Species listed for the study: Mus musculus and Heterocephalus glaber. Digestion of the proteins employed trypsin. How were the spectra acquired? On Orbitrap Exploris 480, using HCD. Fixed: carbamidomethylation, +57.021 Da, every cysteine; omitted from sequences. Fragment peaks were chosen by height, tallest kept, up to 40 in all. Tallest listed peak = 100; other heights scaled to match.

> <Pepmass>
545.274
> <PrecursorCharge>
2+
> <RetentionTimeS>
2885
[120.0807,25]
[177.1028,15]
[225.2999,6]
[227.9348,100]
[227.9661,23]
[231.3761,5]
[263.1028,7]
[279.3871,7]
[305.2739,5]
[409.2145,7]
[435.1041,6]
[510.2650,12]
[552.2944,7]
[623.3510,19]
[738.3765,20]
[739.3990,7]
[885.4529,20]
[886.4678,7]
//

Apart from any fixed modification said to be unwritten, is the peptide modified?
Nope.

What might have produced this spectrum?
GFFDITFSR [0.99]

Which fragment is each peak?
409.2145 is y3, 510.2650 is y4, 623.3510 is y5, 738.3765 is y6, 885.4529 is y7, 177.1028 is a2, 120.0807 is F immonium

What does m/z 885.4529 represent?
m/z 885.4529 is labelled y7, which refers to the last 7 residues (FDITFSR), charge 1+.

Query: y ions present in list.
y3, y4, y5, y6 and y7.